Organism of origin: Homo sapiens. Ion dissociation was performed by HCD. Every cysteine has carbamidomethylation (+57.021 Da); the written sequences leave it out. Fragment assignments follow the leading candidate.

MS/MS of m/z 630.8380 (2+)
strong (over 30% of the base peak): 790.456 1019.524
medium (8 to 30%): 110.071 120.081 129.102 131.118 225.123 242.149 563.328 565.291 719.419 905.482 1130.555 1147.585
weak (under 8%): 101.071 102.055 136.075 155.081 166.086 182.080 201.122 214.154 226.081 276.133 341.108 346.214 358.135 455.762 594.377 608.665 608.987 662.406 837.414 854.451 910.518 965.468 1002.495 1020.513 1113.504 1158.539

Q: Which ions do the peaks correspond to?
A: y1 166.086, y4 563.328, y6 719.419, y7 790.456, y8 905.482, y9 1019.524, y10 1147.585, b2 242.149, b8 854.451, y2-H2O 276.133, y9-NH3 1002.495, y10-NH3 1130.555, y10-H2O²⁺ 565.291, b2-NH3 225.123, b8-NH3 837.414, a2 214.154, internal QND 358.135, imm(Q) 101.071, imm(F) 120.081

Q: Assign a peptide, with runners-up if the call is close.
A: IQNDAGVRIQF, probability 99%

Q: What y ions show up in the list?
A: y1, y4, y6, y7, y8, y9 and y10.

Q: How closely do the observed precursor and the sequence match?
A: The expected m/z is 630.8384, making the error -0.6 ppm.